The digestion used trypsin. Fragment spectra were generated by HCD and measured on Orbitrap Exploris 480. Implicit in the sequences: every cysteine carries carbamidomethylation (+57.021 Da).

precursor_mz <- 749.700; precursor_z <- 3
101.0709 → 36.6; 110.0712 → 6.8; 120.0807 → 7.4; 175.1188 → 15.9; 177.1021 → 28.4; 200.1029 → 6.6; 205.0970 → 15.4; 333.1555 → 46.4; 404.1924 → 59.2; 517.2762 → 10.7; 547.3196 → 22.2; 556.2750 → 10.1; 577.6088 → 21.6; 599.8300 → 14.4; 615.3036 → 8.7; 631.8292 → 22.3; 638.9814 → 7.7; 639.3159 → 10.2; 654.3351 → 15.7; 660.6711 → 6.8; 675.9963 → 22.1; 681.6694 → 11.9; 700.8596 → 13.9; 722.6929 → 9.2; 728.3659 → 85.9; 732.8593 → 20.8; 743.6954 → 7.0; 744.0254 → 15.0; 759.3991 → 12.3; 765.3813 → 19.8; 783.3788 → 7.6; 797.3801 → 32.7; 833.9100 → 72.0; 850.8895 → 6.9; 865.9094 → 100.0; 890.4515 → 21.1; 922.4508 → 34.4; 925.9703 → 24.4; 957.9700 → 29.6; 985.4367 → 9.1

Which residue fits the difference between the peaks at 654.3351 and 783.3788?
The match is glutamate (E): gap 129.0437, residue mass 129.0426.

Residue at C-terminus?
Arginine (R).

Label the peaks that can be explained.
Q immonium	101.0709
H immonium	110.0712
F immonium	120.0807
y1	175.1188
a2	177.1021
QA internal	200.1029
b2	205.0970
b3	333.1555
b4	404.1924
b5	517.2762
y5	547.3196
y11-CH4SO^2+	599.8300
y11^2+	631.8292
y17^3+	638.9814
y17^3+ iso1	639.3159
b6	654.3351
y18^3+	681.6694
y13-CH4SO^2+	700.8596
prec-CH4SO^3+	728.3659
y13^2+	732.8593
prec-H2O^3+	743.6954
prec-NH3^3+	744.0254
y7	759.3991
y14-CH4SO^2+	765.3813
b7	783.3788
y14^2+	797.3801
y15-CH4SO^2+	833.9100
b15^2+	850.8895
y15^2+	865.9094
y16-CH4SO^2+	890.4515
y16^2+	922.4508
y17-CH4SO^2+	925.9703
y17^2+	957.9700
b9	985.4367

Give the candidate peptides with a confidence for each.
{"GFQAIHESDM[Oxidation]SLRPDLSTAR": 0.99}